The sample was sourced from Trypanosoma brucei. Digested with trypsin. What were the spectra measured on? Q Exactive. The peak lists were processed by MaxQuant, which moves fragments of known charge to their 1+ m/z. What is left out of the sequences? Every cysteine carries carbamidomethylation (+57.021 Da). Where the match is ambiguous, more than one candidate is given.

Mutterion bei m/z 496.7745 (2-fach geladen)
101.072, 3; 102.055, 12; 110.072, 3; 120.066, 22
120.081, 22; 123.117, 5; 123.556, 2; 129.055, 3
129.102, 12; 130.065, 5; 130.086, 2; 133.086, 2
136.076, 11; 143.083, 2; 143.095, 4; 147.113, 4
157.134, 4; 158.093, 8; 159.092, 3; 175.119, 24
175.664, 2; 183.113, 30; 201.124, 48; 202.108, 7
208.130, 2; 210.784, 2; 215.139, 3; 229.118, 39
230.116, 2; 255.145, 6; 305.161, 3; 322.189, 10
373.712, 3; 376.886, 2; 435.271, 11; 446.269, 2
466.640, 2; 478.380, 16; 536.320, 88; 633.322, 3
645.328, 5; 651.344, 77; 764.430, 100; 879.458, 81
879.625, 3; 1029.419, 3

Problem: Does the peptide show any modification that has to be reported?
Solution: No modifications to list.

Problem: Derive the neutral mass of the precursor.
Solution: Multiplying (m/z − 1.00728) by 2 gives a neutral mass of 991.534 Da.

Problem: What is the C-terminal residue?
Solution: Arginine (R)

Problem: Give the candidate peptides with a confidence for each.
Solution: LDLDTLFR (near certain, 99%)

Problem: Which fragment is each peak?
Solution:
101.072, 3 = ?; 102.055, 12 = ?; 110.072, 3 = ?; 120.066, 22 = ?
120.081, 22 = Imm-F; 123.117, 5 = ?; 123.556, 2 = ?; 129.055, 3 = ?
129.102, 12 = ?; 130.065, 5 = ?; 130.086, 2 = ?; 133.086, 2 = ?
136.076, 11 = ?; 143.083, 2 = ?; 143.095, 4 = ?; 147.113, 4 = ?
157.134, 4 = ?; 158.093, 8 = y1-NH3; 159.092, 3 = ?; 175.119, 24 = y1
175.664, 2 = ?; 183.113, 30 = ?; 201.124, 48 = a2; 202.108, 7 = ?
208.130, 2 = ?; 210.784, 2 = ?; 215.139, 3 = TL internal; 229.118, 39 = b2
230.116, 2 = ?; 255.145, 6 = ?; 305.161, 3 = y2-NH3; 322.189, 10 = y2
373.712, 3 = y6-H2O 2+; 376.886, 2 = ?; 435.271, 11 = y3; 446.269, 2 = ?
466.640, 2 = ?; 478.380, 16 = ?; 536.320, 88 = y4; 633.322, 3 = ?
645.328, 5 = ?; 651.344, 77 = y5; 764.430, 100 = y6; 879.458, 81 = y7
879.625, 3 = ?; 1029.419, 3 = ?

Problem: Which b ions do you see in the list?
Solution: b2.